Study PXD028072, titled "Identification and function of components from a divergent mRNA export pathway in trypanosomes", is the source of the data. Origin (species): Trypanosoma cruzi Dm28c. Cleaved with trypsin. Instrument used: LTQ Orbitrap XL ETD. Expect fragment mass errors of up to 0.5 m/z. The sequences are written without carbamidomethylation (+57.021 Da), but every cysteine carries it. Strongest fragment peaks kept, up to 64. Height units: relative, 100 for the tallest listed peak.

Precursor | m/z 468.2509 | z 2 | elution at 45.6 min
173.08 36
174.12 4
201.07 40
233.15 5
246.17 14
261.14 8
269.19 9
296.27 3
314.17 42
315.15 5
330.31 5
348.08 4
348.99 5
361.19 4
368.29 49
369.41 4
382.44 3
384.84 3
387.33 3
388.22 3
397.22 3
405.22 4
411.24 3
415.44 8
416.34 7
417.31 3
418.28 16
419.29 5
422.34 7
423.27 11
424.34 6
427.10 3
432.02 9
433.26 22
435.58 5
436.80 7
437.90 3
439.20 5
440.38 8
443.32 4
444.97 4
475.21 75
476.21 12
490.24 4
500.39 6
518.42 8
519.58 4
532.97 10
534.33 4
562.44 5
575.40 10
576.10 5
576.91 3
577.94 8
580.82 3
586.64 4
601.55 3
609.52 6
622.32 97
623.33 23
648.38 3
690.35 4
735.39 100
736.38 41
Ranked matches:
1. SILFGGDAR	99%
Modifications: none; Chemical formula: C41H66N12O13; Monoisotopic mass: 934.4872 Da; Precursor mass error: +0.0 ppm; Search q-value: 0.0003; Residues the ladder does not order: S1-I2, A8-R9
Matched peaks:
- a2, 173.08
- b2, 201.07
- y2, 246.17
- b3-H2O, 296.27
- b3, 314.17
- y3, 361.19
- y7++, 368.29
- y4, 418.28
- y4 isotope, 419.29
- a4, 433.26
- b4-H2O, 443.32
- y5, 475.21
- y5 isotope, 476.21
- b5-H2O, 500.39
- b5, 518.42
- b6, 575.40
- y6, 622.32
- y6 isotope, 623.33
- b7, 690.35
- y7, 735.39
- y7 isotope, 736.38